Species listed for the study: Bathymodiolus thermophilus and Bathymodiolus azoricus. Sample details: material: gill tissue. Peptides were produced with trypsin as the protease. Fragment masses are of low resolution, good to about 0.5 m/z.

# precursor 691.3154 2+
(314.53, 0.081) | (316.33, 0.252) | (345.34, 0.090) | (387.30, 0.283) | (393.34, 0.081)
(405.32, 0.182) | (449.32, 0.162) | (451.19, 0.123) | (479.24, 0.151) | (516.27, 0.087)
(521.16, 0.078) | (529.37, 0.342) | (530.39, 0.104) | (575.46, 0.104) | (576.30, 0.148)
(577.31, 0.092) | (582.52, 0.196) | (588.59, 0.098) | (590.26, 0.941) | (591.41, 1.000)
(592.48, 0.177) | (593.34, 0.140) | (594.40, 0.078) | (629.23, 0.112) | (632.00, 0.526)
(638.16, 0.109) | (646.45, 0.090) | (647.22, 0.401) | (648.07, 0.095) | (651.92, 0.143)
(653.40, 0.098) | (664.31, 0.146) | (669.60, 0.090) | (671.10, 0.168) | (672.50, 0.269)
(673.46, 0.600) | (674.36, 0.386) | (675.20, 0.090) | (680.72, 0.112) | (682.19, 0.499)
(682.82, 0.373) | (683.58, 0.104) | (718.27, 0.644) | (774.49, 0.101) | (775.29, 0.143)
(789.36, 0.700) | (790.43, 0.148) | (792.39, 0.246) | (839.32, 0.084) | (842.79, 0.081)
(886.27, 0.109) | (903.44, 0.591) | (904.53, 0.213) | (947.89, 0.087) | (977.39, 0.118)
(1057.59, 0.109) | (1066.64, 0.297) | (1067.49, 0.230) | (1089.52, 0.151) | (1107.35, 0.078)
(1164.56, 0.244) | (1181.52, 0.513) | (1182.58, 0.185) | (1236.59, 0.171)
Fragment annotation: 405.32 is y3 +EEK | 590.26 is y5 +GQ | 718.27 is y6 +Q | 789.36 is y7 +A | 903.44 is y8 +N | 1066.64 is y9 +Y | 1181.52 is y10 +D | 591.41 is y10++ | 479.24 is b4 | 664.31 is b6 +NA | 792.39 is b7 +Q | 977.39 is b9 +GQ | 516.27 is y4-NH3 | 576.30 is b5-NH3 | 775.29 is b7-NH3 | 1089.52 is b10-NH3 | 451.19 is a4 | 682.19 is prec-H2O++ | 790.43 is y7 M+1 | 904.53 is y8 M+1 | 1067.49 is y9 M+1 | 1182.58 is y10 M+1
Candidate sequences:
* SLDYNAQGQEEK: 0.99
Elemental formula: C57H88N16O24
Bonds covered: 7 of 11
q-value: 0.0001